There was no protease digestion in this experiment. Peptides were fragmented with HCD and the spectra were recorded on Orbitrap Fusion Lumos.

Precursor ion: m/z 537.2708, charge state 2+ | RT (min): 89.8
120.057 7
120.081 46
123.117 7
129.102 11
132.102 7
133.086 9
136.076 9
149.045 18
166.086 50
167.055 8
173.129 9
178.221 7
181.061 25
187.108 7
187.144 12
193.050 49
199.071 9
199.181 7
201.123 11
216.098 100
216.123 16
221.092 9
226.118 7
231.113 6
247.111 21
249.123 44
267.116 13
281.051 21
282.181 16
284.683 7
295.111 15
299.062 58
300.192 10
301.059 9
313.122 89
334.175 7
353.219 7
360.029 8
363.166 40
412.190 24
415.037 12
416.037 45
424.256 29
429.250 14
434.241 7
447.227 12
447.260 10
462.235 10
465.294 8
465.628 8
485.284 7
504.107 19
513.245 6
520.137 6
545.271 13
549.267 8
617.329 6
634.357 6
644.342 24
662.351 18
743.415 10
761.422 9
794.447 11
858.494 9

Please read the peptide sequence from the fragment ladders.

Taking the precursor at m/z 537.2708 with its charge of 2+, we get a neutral mass of 1072.527 Da.

The y series goes from the C-terminus, and its starting value is water plus a proton (19.018):
y1 166.086: +147.068 = F
y2 313.122: +147.036 = M(+15.99)
y3 412.190: +99.068 = V
The gap from the last y ion to the whole peptide (MH+) is 661.34, which corresponds to a gap, not read here

b series, reading in from the N-terminus, initial value a proton (1.007):
b2 216.098: +215.091 = a gap that may be N + T, or Q + S (this step gives no order)
b3 363.166: +147.068 = F
b4 462.235: +99.069 = V
b5 549.267: +87.032 = S
b6 662.351: +113.084 = L/I
b7 761.422: +99.071 = V
From: last b ion; to: whole peptide (MH+ - H2O); difference: 294.10 = a gap that may be F + M(+15.99), or M + Y (this step gives no order)

Result: (215.091 Da)FVSLVM[+15.9949]F, incomplete where a mass is shown. Each L may be isoleucine.

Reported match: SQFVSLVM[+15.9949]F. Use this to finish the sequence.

215.091 = SQ (calculated 215.091)
Peptide mass: 1072.526 Da (calculated).

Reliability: very high
Peak identities:
mz,ion
166.086,y1
313.122,y2
412.190,y3
216.098,b2
363.166,b3
462.235,b4
549.267,b5
662.351,b6
761.422,b7
249.123,y2-CH4SO
295.111,y2-H2O
794.447,y7-CH4SO
199.071,b2-NH3
644.342,b6-H2O
743.415,b7-H2O
434.241,a4
634.357,a6
282.181,internal VSL-H2O
300.192,internal VSL
334.175,internal FVS
447.227,internal SLVM[+15.9949]
447.260,internal FVSL
120.081,Imm-F